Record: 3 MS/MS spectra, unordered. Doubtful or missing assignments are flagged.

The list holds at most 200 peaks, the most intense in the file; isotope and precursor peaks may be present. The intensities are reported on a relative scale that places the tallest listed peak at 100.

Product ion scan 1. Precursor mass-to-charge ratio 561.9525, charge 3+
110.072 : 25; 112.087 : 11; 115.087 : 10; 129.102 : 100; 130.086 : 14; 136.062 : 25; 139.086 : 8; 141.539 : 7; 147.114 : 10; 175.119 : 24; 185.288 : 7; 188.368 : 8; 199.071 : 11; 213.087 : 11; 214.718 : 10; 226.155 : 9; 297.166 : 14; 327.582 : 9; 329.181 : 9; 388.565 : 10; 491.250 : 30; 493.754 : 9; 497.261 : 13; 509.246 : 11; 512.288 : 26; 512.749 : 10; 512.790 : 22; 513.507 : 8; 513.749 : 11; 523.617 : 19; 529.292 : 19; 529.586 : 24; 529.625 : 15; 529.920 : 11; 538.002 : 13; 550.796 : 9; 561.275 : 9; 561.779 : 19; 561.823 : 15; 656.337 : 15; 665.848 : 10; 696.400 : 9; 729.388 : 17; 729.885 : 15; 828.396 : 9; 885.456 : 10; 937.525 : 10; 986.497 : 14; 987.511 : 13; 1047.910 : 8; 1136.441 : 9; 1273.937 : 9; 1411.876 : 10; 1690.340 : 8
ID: unidentified
Observed mass: 1682.836 Da

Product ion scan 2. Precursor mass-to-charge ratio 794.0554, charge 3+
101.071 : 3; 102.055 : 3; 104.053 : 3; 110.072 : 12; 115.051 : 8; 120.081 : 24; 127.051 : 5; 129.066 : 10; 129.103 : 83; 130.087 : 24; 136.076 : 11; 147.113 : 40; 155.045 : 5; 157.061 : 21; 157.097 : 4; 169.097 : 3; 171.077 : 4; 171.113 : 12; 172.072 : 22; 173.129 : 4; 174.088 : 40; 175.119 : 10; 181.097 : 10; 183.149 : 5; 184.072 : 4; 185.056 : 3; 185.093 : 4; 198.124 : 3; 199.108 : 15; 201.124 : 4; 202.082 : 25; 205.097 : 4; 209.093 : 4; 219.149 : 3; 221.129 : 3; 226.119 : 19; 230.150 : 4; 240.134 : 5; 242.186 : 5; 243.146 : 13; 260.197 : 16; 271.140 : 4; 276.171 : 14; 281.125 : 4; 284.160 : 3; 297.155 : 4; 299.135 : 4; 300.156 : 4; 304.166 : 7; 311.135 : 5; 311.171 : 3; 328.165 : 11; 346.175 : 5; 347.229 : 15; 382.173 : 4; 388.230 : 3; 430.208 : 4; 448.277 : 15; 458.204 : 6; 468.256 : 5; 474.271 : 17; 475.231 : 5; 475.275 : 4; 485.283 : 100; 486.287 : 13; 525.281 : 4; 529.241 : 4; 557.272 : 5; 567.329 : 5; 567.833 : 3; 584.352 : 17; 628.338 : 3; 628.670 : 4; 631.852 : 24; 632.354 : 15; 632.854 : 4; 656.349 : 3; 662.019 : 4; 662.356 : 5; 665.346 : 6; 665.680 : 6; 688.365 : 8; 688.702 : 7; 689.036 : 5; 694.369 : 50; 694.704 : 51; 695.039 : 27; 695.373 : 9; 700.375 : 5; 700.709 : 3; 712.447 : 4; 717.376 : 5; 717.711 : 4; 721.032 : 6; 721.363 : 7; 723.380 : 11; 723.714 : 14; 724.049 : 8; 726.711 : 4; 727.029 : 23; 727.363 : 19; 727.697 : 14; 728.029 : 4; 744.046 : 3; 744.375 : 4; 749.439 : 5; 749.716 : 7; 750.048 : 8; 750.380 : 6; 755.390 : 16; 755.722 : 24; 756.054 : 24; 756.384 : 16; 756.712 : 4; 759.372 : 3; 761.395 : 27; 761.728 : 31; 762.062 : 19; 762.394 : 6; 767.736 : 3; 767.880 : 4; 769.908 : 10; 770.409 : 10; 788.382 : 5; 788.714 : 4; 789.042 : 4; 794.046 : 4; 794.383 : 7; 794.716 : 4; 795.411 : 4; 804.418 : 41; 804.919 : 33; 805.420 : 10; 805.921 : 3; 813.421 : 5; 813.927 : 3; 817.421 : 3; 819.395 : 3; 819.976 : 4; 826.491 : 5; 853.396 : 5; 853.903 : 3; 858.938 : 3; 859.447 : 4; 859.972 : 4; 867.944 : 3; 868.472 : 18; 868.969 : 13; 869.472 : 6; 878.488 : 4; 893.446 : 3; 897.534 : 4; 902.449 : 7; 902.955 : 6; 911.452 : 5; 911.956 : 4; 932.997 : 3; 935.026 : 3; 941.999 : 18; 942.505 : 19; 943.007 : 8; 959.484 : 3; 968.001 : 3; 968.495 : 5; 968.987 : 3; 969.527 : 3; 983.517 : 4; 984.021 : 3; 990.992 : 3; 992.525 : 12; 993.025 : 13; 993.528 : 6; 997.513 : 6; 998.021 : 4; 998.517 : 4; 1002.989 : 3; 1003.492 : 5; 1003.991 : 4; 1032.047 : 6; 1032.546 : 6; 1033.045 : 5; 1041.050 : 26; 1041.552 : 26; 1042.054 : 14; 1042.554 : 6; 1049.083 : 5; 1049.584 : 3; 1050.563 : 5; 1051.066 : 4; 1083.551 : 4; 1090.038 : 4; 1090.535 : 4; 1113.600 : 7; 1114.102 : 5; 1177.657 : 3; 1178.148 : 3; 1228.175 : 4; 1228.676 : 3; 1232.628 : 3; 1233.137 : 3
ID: NSPTFKS[+79.9663]FEERVETTVTSLK
Confidence: almost certain, 99%
PTMs: phosphorylation on S7
Theoretical neutral mass: 2379.1359 Da
Intensity explained: 46%
Species: Homo sapiens
Observed mass: 2379.144 Da
Matched peaks: 102.06 -> immonium E; 120.08 -> immonium F; 129.10 -> y(1)-18; 130.09 -> y(1)-17; 147.11 -> y(1); 174.09 -> a(2); 184.07 -> b(2)-18; 185.06 -> b(2)-17; 202.08 -> b(2); 242.19 -> y(2)-18; 260.20 -> y(2); 271.14 -> a(3); 281.13 -> b(3)-18; 299.14 -> b(3); 328.17 -> int. PTF-18; 346.18 -> int. PTF; 347.23 -> y(3); 382.17 -> b(4)-18; 448.28 -> y(4); 474.27 -> int. PTFK; 475.28 -> int. PTFK 13C; 529.24 -> b(5)-18; 567.33 -> y(10)^2; 567.83 -> y(10)^2 13C; 631.85 -> y(11)^2; 632.35 -> y(11)^2 13C; 632.85 -> y(11)^2 13C2; 727.03 -> y(18)^3; 727.36 -> y(18)^3 13C; 727.70 -> y(18)^3 13C2; 728.03 -> y(18)^3 13C3; 749.44 -> y(7); 761.40 -> parent-98^3; 761.73 -> parent-98^3 13C; 762.06 -> parent-98^3 13C2; 762.39 -> parent-98^3 13C3; 769.91 -> y(13)^2; 770.41 -> y(13)^2 13C; 788.38 -> parent-17^3; 788.71 -> parent-17^3 13C; 789.04 -> parent-17^3 13C2; 794.05 -> parent^3; 794.38 -> parent^3 13C; 794.72 -> parent^3 13C2; 804.42 -> y(14)-98^2; 804.92 -> y(14)-98^2 13C; 805.42 -> y(14)-98^2 13C2; 805.92 -> y(14)-98^2 13C3; 868.47 -> y(15)-98^2; 868.97 -> y(15)-98^2 13C; 869.47 -> y(15)-98^2 13C2; 878.49 -> y(8); 942.00 -> y(16)-98^2; 942.51 -> y(16)-98^2 13C; 943.01 -> y(16)-98^2 13C2; 990.99 -> y(16)^2; 992.53 -> y(17)-98^2; 993.03 -> y(17)-98^2 13C; 993.53 -> y(17)-98^2 13C2; 1041.05 -> y(18)-98^2; 1041.55 -> y(18)-98^2 13C; 1042.05 -> y(18)-98^2 13C2; 1042.55 -> y(18)-98^2 13C3; 1090.04 -> y(18)^2; 1090.54 -> y(18)^2 13C

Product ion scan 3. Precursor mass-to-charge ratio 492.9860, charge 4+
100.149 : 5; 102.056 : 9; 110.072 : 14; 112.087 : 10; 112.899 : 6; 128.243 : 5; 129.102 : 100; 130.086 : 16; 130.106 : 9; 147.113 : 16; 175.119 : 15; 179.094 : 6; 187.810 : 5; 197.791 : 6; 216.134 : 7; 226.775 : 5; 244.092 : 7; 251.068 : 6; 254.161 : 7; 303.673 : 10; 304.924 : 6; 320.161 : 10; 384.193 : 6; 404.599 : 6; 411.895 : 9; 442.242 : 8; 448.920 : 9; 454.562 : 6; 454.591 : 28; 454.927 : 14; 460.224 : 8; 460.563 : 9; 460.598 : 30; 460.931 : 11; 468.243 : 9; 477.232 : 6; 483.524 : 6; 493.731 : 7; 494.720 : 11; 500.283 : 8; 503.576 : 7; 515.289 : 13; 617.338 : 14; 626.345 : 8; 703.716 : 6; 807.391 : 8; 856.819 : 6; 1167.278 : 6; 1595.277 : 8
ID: none found
Observed mass: 1967.915 Da

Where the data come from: Species sampled: Homo sapiens. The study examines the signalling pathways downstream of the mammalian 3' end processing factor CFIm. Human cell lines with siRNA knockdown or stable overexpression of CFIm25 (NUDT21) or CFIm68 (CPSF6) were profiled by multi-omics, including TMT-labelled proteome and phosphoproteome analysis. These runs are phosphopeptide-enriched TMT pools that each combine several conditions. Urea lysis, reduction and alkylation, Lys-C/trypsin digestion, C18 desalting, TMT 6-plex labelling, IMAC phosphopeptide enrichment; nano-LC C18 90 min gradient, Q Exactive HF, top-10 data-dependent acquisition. Source instrument: Q Exactive HF.